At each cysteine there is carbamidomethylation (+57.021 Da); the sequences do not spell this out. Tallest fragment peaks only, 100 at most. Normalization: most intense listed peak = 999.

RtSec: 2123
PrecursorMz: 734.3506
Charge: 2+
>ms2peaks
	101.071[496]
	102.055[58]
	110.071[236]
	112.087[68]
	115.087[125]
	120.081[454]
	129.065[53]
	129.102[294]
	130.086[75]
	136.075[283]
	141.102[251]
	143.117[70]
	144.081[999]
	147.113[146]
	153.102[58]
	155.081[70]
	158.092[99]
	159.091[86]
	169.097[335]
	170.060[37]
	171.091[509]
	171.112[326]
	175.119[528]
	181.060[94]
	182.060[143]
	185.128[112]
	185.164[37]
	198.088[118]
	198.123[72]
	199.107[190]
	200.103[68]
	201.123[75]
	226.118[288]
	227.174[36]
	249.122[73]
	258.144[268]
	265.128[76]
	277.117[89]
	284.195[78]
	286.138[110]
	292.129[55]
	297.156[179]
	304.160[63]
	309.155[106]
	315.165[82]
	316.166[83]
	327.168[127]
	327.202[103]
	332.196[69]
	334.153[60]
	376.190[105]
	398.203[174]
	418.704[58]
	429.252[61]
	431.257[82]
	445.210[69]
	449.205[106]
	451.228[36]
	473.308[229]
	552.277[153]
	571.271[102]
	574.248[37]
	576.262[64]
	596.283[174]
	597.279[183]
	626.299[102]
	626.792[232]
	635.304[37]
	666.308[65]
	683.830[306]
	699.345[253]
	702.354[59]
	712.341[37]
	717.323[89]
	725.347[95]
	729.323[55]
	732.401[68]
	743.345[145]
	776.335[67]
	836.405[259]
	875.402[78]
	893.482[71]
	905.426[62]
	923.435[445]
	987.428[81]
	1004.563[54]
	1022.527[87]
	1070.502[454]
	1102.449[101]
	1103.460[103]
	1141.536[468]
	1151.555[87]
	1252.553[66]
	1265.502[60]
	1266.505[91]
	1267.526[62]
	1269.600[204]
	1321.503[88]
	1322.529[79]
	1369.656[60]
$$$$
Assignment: TPQAFSHFTFER (confident, 99%)
PTMs: none
Monoisotopic mass: 1466.6943 Da
Mass error: -5.2 ppm
Intensity explained: 43%
Backbone bonds with an ion: 11 of 11
Protein's organism: Homo sapiens
Residues whose order the peaks leave open: none
Peak labels:
m/z 175.119: y1
m/z 304.160: y2
m/z 451.228: y3
m/z 552.277: y4
m/z 699.345: y5
m/z 836.405: y6
m/z 418.704: y6++
m/z 923.435: y7
m/z 1070.502: y8
m/z 1141.536: y9
m/z 571.271: y9++
m/z 1269.600: y10
m/z 635.304: y10++
m/z 683.830: y11++
m/z 199.107: b2
m/z 327.168: b3
m/z 398.203: b4
m/z 158.092: y1-NH3
m/z 905.426: y7-H2O
m/z 626.299: y10-H2O++
m/z 626.792: y10-NH3++
m/z 309.155: b3-H2O
m/z 171.112: a2
m/z 725.347: precursor-H2O++
m/z 297.156: internal PQA
m/z 101.071: immonium Q
m/z 102.055: immonium E
m/z 110.071: immonium H
m/z 112.087: immonium R-NH3
m/z 120.081: immonium F

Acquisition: organism=Homo sapiens. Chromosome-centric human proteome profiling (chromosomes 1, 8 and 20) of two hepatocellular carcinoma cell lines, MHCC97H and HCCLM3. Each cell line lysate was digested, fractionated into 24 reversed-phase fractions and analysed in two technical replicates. Recorded for this sample: run type: fraction series; strain: MHCC97H; material: cells; health: hepatocellular carcinoma; method: Q Exactive, data-dependent LC-MS/MS. Fragmentation | HCD.